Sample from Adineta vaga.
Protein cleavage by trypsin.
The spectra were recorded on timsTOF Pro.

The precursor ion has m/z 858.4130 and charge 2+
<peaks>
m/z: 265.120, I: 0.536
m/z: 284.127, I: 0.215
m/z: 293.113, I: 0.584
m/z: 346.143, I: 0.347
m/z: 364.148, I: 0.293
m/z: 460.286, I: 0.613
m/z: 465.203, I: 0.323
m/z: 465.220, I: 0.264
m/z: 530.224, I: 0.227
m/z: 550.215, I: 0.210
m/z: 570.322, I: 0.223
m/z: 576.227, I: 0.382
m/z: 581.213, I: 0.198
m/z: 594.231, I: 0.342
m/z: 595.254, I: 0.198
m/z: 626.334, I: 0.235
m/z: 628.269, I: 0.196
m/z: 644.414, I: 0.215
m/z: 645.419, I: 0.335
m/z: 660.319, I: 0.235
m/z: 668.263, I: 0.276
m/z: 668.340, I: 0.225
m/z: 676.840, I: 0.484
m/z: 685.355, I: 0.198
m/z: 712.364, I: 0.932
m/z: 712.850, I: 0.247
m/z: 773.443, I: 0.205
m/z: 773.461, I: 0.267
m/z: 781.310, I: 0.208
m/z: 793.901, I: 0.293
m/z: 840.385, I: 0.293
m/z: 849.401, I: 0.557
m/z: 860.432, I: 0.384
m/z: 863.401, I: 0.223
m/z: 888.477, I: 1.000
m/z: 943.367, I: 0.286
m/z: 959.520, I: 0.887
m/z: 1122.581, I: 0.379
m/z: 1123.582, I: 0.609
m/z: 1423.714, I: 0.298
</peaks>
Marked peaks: 460.286 is y4, 644.414 is y6, 773.443 is y7, 888.477 is y8, 959.520 is y9, 1122.581 is y10, 676.840 is y12++, 1423.714 is y13, 712.364 is y13++, 793.901 is y14++, 293.113 is b2, 364.148 is b3, 465.203 is b4, 594.231 is b5, 943.367 is b8, 346.143 is b3-H2O, 576.227 is b5-H2O, 265.120 is a2, 849.401 is precursor-H2O++
Top hit: EYATEYADEALKQGK - almost certain, 99%
Modified residues: none; Elemental formula: C75H114N18O28; Theoretical neutral mass: 1714.8050 Da; Share of listed intensity explained: 62%; Backbone bonds with an ion: 10 of 14; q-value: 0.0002; Order not shown by the fragments: A10-L11, K12-K15